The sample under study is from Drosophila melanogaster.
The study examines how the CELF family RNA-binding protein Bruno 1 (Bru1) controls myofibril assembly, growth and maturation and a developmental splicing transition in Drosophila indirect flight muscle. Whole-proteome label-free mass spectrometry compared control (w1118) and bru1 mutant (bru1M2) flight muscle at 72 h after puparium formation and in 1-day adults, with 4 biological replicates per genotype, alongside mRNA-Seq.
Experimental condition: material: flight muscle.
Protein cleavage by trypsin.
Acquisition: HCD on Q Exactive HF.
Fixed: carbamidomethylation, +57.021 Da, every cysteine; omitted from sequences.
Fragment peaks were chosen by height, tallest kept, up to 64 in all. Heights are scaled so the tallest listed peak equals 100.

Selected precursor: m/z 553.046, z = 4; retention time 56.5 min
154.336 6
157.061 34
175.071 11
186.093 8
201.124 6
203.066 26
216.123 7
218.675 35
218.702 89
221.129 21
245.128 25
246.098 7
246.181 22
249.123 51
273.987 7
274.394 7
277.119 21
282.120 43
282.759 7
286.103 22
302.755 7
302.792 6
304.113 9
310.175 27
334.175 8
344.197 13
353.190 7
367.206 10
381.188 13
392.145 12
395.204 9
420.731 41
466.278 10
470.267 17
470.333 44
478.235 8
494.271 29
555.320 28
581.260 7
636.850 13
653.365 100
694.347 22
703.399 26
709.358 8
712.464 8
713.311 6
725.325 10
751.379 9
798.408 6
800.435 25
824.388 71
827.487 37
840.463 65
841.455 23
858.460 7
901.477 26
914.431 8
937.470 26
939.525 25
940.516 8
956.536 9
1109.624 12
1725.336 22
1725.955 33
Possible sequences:
  VGSHITGGDLYGLVHENTLVK (0.99)
Modifications: none | Theoretical neutral mass: 2208.1539 Da | Matched intensity: 35% | Backbone bonds with an ion: 10 of 20 | Source protein: V-type proton ATPase catalytic subunit A isoform 2 (Vha68-2, Q27331) | Taxon: Drosophila melanogaster
Peaks accounted for:
824.388 b9
840.463 y7
282.120 internal GSH
420.731 y7^2
494.271 b5
555.320 y10^2
937.470 b10
703.399 y6
939.525 y8
246.181 y2
470.267 y8^2
381.188 b4
636.850 y11^2
1109.624 y10
466.278 a5
395.204 internal GSHI
334.175 internal LYG
709.358 b8
858.460 y16^2
353.190 a4
Apparently also in the isolation window: SDTFPFVYK, charge 2, m/z 552.27; its peaks: b2 203.066, b3 304.113, y2 310.175, y5 653.365, y6 800.435, y7 901.477